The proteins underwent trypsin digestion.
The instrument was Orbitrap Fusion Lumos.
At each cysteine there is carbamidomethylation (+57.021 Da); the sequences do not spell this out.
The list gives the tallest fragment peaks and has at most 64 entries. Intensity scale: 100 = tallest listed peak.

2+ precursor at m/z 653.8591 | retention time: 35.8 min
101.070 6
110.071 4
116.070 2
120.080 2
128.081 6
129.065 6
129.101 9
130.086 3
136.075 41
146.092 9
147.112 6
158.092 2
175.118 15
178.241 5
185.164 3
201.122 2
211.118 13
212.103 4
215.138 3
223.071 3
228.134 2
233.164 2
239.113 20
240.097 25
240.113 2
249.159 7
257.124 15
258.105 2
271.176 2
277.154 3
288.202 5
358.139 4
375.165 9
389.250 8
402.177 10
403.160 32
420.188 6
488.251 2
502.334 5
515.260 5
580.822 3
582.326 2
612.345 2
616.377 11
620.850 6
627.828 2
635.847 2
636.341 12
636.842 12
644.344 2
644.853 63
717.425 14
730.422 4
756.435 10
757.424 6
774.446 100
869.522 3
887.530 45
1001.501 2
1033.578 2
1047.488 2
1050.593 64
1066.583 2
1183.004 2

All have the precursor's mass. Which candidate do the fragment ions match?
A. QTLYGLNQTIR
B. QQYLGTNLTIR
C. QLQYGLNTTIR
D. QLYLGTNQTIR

Choose B, QQYLGTNLTIR. Ion matches (b and y): 3 for A, 11 for B, 5 for C and 3 for D.

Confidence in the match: 99%
Annotation: 175.118 is y1, 288.202 is y2, 389.250 is y3, 502.334 is y4, 616.377 is y5, 717.425 is y6, 774.446 is y7, 887.530 is y8, 1050.593 is y9, 257.124 is b2, 420.188 is b3, 158.092 is y1-NH3, 271.176 is y2-NH3, 756.435 is y7-H2O, 757.424 is y7-NH3, 869.522 is y8-H2O, 580.822 is y10-H2O(2+), 239.113 is b2-H2O, 240.097 is b2-NH3, 402.177 is b3-H2O, 403.160 is b3-NH3, 515.260 is b4-H2O, 1001.501 is b9-H2O, 101.070 is a1, 644.853 is precursor-H2O(2+), 215.138 is internal LT, 228.134 is internal NL, 249.159 is internal YL-CO, 277.154 is internal YL, 136.075 is immonium Y